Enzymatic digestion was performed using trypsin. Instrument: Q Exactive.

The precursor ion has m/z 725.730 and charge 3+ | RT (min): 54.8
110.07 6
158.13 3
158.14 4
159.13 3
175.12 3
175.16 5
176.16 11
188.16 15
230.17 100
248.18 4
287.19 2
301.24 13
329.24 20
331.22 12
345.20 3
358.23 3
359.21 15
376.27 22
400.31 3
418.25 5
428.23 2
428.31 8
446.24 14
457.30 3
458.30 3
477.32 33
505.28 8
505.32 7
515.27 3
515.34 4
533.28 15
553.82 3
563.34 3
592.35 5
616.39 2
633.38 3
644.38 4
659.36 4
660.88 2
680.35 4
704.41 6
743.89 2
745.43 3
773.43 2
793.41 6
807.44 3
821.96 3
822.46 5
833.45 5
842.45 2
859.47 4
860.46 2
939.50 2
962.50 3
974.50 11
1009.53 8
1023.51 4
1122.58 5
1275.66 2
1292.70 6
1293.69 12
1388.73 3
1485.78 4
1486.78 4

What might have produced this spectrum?
(tmt)-ESSPPEK(tmt)EEAQEK(tmt)
Match probability: 0.99
Other possibilities: none

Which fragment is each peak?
{"y1": 376.27, "y2": 505.32, "y3": 633.38, "y4": 704.41, "y5": 833.45, "y6": 962.50, "y9(2+)": 773.43, "y10(2+)": 821.96, "b1": 359.21, "b2": 446.24, "b3": 533.28, "b2-18": 428.23, "b3-18": 515.27, "a1": 331.22, "a2": 418.25, "a3": 505.28, "internal-PEK(tmt)EE": 842.45, "internal-PPEK(tmt)EE": 939.50, "cleaved tag": 230.17, "y10(2+) M+1": 822.46}
Further peaks fit a co-eluting peptide: (tmt)-VVSETNDTK(tmt) (2+, m/z 725.91): b2 428.31, y2 477.32, b3 515.34, y3 592.35, b4 644.38, b5 745.43, y5 807.44, b6 859.47, b7 974.50, y7 1023.51, y8 1122.58